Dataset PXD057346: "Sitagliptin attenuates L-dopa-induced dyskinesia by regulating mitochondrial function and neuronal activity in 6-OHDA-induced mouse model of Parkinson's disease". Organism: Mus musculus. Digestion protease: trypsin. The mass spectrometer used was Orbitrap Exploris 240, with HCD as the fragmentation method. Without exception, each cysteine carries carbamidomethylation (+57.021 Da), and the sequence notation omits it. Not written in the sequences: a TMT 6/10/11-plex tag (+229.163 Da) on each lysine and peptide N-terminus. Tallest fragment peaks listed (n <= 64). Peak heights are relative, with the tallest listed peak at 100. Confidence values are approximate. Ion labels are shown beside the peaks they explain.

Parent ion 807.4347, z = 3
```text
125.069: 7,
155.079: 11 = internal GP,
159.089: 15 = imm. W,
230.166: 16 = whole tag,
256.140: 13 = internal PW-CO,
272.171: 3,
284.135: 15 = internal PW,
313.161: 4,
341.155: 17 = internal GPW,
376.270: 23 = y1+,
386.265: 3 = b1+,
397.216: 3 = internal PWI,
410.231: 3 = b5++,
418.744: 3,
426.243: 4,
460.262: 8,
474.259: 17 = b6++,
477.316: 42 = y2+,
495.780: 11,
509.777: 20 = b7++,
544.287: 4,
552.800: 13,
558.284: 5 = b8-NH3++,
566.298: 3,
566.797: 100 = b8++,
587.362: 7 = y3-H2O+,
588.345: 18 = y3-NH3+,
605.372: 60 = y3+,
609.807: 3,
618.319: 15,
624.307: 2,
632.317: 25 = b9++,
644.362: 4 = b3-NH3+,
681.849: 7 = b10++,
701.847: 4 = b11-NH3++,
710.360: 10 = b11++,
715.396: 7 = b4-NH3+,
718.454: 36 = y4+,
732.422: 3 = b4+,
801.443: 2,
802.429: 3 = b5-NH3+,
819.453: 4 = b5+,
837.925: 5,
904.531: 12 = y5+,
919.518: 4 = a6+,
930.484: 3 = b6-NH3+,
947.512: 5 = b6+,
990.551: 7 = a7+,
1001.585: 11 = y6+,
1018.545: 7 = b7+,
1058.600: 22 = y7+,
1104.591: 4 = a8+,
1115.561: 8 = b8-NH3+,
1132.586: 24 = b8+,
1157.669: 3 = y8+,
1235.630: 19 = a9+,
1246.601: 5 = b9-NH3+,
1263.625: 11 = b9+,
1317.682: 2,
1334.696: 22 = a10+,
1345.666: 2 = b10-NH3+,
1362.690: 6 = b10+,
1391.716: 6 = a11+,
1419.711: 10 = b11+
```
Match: RQFASQANMVGPWIQTK (confidence 99%)
Monoisotopic mass: 2419.3200 Da
Intensity explained: 88%
Protein: Alpha-actinin-4 (Actn4, P57780)
Location: 653-669
Protein's organism: Mus musculus
Measured neutral mass: 2419.282 Da
Order taken from the database: Q2-A4